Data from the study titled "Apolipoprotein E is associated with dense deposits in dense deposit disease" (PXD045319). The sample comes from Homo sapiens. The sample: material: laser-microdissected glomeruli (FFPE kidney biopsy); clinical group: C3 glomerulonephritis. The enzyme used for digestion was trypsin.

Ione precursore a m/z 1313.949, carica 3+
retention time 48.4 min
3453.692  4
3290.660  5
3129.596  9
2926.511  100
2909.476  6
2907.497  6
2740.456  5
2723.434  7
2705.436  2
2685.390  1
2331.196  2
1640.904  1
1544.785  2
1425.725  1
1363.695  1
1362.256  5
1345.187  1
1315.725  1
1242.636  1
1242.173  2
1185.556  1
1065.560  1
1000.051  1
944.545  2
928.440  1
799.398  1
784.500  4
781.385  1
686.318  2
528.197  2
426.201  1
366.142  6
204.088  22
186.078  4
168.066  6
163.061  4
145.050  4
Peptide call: ADGTVNQIEGEATPVN[+1216.4229]LTEPAKLEVK (confidence 90%)
Modified residues: an N-glycan of composition HexNAc2Hex5 on N16 | Elemental formula: C163H271N33O78 | Monoisotopic mass: 3938.8254 Da | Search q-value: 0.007 | Protein: Apolipoprotein D (APOD, P05090) | Residues: 83-108 | Species: Homo sapiens | Neutral mass: 3938.825 Da
Matched peaks:
m/z 2926.511: Y1
m/z 204.088: oxonium HexNAc
m/z 3129.596: Y2
m/z 2723.434: Y0
m/z 366.142: oxonium HexHexNAc
m/z 168.066: oxonium HexNAc-2H2O
m/z 784.500: y7
m/z 186.078: oxonium HexNAc-H2O
m/z 3453.692: Y4
m/z 528.197: oxonium Hex2HexNAc
m/z 2331.196: b23-H2O
m/z 686.318: b7
m/z 928.440: b9
m/z 781.385: b8-H2O
m/z 799.398: b8
m/z 426.201: b5-H2O
m/z 1185.556: b12